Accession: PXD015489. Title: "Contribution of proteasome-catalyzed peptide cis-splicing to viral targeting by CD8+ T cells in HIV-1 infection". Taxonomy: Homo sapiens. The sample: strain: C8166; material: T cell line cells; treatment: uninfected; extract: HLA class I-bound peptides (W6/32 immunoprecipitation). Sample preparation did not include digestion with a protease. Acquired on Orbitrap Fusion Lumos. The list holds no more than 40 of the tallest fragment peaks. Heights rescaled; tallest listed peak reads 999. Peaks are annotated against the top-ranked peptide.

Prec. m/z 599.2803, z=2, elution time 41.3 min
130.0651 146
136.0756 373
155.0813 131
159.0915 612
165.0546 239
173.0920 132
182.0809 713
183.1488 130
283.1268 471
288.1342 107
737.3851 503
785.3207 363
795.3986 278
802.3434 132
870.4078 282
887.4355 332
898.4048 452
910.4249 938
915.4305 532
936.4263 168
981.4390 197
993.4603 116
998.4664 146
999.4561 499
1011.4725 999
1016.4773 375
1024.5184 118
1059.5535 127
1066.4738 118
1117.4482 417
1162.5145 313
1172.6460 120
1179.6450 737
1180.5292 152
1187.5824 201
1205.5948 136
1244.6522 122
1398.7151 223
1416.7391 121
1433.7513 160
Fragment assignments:
* 182.0809 = y1 +Y
* 283.1268 = y2 +T
* 795.3986 = y6
* 910.4249 = y7 +D
* 1011.4725 = y8 +T
* 288.1342 = b2 +WT
* 802.3434 = b6
* 915.4305 = b7 +L
* 1016.4773 = b8 +T
* 993.4603 = y8-H2O
* 785.3207 = b6-NH3
* 898.4048 = b7-NH3
* 998.4664 = b8-H2O
* 999.4561 = b8-NH3
* 887.4355 = a7
* 136.0756 = imm. Y
* 159.0915 = imm. W
First choice: WTDNRELTY - near certain
Precursor error: -0.1 ppm | Explained intensity: 60% | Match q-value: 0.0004 | Source protein: Lymphocyte antigen 75 (LY75, O60449) | Residues: 1025-1033 | Protein's organism: Homo sapiens | Observed mass: 1196.546 Da | Stretches of unproven order: N4-E6